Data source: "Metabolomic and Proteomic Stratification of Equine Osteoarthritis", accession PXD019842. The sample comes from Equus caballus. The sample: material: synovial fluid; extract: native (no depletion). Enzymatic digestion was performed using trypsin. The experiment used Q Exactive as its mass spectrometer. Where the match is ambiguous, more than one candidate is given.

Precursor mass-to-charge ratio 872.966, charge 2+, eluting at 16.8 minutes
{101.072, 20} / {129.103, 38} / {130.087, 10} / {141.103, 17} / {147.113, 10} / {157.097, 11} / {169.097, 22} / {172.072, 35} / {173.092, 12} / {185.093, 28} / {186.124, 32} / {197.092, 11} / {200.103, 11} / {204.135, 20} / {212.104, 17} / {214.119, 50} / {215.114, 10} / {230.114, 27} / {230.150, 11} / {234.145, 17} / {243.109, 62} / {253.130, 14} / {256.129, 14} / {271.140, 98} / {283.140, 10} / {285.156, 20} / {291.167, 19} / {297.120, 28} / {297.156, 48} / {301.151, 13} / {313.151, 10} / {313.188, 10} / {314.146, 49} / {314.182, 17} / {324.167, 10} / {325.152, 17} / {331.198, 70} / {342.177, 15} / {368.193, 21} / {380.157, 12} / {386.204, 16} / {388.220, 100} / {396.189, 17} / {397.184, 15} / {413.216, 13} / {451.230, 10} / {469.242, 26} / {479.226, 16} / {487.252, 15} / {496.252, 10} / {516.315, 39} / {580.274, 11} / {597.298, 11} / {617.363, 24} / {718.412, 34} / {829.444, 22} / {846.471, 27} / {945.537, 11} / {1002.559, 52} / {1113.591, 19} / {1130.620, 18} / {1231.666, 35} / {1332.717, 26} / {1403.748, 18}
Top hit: VNGAATTQGVQTTK[+57.0215]PSK (leaning)
Peak labels: {"y1 +K": 147.113, "y2 +S": 234.145, "y3 +P": 331.198, "y4 +K[+57.0215]": 516.315, "y5 +T": 617.363, "y6 +T": 718.412, "y7 +Q": 846.471, "y8 +V": 945.537, "y9 +G": 1002.559, "y10 +Q": 1130.620, "y11 +T": 1231.666, "y12 +T": 1332.717, "y13 +A": 1403.748, "b2 +VN": 214.119, "b3 +G": 271.140, "b4 +A": 342.177, "b5 +A": 413.216, "y1-18": 129.103, "y1-17": 130.087, "y3-18": 313.188, "y7-17": 829.444, "y10-17": 1113.591, "b2-17": 197.092, "b3-18": 253.130, "b4-18": 324.167, "b4-17": 325.152, "b5-17": 396.189, "b6-18": 496.252, "b7-18": 597.298, "a2": 186.124, "a4": 314.182, "int. GV": 157.097, "int. NG": 172.072, "int. AT": 173.092, "int. PS": 185.093, "int. GAA": 200.103, "int. TQ-18": 212.104, "int. TQ": 230.114, "int. NGA": 243.109, "int. QGV": 285.156, "int. GAAT": 301.151, "int. NGAA": 314.146, "int. TQGV": 386.204, "int. TTK[+57.0215]": 388.220, "imm Q": 101.072}